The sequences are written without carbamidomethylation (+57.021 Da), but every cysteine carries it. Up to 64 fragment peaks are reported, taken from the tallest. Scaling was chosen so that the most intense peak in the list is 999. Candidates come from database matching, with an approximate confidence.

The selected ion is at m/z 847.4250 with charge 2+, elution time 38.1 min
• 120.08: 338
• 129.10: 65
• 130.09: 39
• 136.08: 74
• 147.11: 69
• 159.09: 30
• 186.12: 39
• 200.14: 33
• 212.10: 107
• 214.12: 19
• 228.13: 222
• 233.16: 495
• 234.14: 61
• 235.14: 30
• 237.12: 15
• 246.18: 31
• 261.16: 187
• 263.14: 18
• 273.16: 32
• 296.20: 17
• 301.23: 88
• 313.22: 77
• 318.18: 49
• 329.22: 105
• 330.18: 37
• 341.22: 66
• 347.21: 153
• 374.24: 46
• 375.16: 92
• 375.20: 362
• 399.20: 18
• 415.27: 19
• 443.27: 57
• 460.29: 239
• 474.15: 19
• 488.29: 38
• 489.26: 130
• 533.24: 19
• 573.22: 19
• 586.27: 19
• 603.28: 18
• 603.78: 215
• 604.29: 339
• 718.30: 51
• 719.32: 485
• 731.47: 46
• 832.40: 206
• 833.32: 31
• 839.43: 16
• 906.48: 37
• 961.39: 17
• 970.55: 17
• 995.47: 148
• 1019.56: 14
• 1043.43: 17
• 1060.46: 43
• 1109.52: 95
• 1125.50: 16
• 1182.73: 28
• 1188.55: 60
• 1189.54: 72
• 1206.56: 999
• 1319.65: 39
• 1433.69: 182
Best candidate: FIGGLPNYLN[Deamidated]DDQVK
Probability: 0.99
Lower-ranked matches: none in contention
Modifications: deamidation on N10
Elemental formula: C77H116N18O25
Calculated monoisotopic mass: 1692.8359 Da
Error: -0.3 ppm
From protein: Splicing factor U2AF 65 kDa subunit (U2AF2, P26368)
Residues: 262-276
Measured neutral mass: 1692.835 Da
Residues the ladder does not order: F1-I2
Identified fragments:
120.08  imm F
129.10  y1-H2O
130.09  y1-NH3
136.08  imm Y
147.11  y1
200.14  int(QV-CO)
212.10  int(PN)
228.13  int(QV)
233.16  a2
246.18  y2
261.16  b2
318.18  b3
341.22  int(IGGL)
347.21  a4
374.24  y3
375.16  int(PNY)
375.20  b4
460.29  a5
474.15  int(N[Deamidated]DDQ)
488.29  b5
489.26  y4
603.78  y10^2
604.29  y5
718.30  int(PNYLN[Deamidated]D)
719.32  y6
832.40  y7
995.47  y8
1109.52  y9
1188.55  b11-NH3
1189.54  y10-NH3
1206.56  y10
1319.65  y11
1433.69  y13

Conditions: Sample organism: Homo sapiens. Experimental condition: run type: fraction series; strain: Hep3B; material: cells; health: hepatocellular carcinoma; method: Q Exactive, data-dependent LC-MS/MS; fraction: fraction 10. The fragments were produced by HCD.